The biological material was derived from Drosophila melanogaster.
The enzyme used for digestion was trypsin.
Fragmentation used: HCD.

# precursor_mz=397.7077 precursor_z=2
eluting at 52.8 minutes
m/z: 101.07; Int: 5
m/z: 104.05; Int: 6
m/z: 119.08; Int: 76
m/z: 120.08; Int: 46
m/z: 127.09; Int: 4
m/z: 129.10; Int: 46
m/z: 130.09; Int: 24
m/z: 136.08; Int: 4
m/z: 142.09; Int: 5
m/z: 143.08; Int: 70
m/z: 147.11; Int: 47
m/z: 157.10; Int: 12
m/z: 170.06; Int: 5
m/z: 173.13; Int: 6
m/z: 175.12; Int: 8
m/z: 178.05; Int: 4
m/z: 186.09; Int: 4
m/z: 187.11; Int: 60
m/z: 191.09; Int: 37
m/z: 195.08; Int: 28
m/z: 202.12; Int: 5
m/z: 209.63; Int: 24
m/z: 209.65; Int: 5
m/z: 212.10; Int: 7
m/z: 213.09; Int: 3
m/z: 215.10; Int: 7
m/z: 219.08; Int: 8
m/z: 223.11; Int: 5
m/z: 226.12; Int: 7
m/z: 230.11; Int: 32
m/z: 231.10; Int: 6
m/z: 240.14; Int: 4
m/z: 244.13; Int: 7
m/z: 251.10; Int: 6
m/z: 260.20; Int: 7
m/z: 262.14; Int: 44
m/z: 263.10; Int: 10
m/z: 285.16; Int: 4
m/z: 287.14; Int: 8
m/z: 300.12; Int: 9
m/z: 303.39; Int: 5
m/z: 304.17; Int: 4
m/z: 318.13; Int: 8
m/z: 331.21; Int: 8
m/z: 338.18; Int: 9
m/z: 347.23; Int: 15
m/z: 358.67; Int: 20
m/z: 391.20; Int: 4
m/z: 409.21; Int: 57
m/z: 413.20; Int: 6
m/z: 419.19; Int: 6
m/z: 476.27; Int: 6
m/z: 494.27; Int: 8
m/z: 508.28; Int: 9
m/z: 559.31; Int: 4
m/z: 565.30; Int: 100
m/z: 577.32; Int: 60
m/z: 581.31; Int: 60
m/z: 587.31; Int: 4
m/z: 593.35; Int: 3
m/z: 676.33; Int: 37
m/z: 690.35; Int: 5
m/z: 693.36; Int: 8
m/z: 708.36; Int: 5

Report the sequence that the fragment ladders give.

Precursor m/z = 397.7077, charge = 2+, neutral mass = 793.401 Da.

Series: y; read from: C-terminus; start: water plus a proton (19.018):
y1 147.11: +128.09 = K
y2 262.14: +115.03 = D
y3 409.21: +147.07 = F
y4 508.28: +99.07 = V
y5 565.30: +57.02 = G
y6 693.36: +128.06 = Q
Remaining mass between the last y ion and MH+: 101.05 = T

b-ion ladder, read starting at the N-terminus, from a single proton (1.007):
b2 230.11: +229.10 = tentatively Q + T, order unknown
b3 287.14: +57.03 = G

It matches TQGVFDK, which is 793.397 Da by calculation.

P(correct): 0.99
Fragment ions: y1 (147.11); y2 (262.14); y3 (409.21); y4 (508.28); y5 (565.30); y6 (693.36); b2 (230.11); b3 (287.14); y1-H2O (129.10); y1-NH3 (130.09); y2-H2O (244.13); y3-H2O (391.20); y6-NH3 (676.33); y6-H2O(2+) (338.18); b2-H2O (212.10); b2-NH3 (213.09); a2 (202.12); QGV internal (285.16); GVF internal (304.17); GVFD internal (419.19); imm. Q (101.07); imm. F (120.08)